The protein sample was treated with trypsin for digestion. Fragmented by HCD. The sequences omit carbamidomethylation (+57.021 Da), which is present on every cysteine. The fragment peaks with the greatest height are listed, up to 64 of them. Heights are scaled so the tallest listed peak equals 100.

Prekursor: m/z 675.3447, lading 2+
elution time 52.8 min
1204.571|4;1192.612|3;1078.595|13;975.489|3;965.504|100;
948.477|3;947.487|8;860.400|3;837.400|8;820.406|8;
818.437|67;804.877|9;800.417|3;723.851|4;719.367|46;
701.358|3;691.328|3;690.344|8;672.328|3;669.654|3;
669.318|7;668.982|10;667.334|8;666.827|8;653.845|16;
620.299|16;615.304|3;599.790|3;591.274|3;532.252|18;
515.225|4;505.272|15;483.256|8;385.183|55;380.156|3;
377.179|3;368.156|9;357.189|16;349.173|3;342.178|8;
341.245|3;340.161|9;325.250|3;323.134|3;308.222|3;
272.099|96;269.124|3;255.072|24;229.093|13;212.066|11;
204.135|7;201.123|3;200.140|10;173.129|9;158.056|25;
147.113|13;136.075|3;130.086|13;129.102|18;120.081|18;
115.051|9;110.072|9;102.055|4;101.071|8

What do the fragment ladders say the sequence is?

The precursor sits at m/z 675.3447 with charge 2+, so the neutral mass is 1348.675 Da.

Here is the y series, read from the C-terminus and starting from water plus a proton (19.018):
y1 147.113: +128.095 = K
y3 349.173: +202.060 = a gap, perhaps A + M, or D + S
y4 505.272: +156.099 = R
y5 620.299: +115.027 = D
y6 719.367: +99.068 = V
y7 818.437: +99.070 = V
y8 965.504: +147.067 = F
y9 1078.595: +113.091 = L/I
Whole peptide (MH+) minus the last y ion: 271.09 = a gap (residues unknown)

b ladder (N-terminus first), start = proton (1.007):
b1 158.056: +157.049 = N with the terminal +43.01
b2 272.099: +114.043 = N
b3 385.183: +113.084 = L/I
b4 532.252: +147.069 = F

So far the sequence reads [+43.0058]-NNLFVVDR[gap 202.060]K, with masses in place of the unread parts. Each L may be isoleucine.

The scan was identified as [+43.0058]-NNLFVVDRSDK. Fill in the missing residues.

Gap 202.060 -> SD (202.059)
The peptide's calculated mass is 1348.674 Da.

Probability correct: 99%
Matched peaks:
m/z 965.504: y8+
m/z 272.099: b2+
m/z 818.437: y7+
m/z 385.183: b3+
m/z 719.367: y6+
m/z 158.056: b1+
m/z 255.072: b2-NH3+
m/z 532.252: b4+
m/z 120.081: imm(F)
m/z 129.102: y1-H2O+
m/z 357.189: a3+
m/z 620.299: y5+
m/z 505.272: y4+
m/z 130.086: y1-NH3+
m/z 147.113: y1+
m/z 1078.595: y9+
m/z 368.156: b3-NH3+
m/z 947.487: y8-H2O+
m/z 483.256: y8++
m/z 667.334: prec-NH3++ 13C
m/z 666.827: prec-NH3++
m/z 515.225: b4-NH3+
m/z 701.358: y6-H2O+
m/z 948.477: y8-NH3+
m/z 349.173: y3+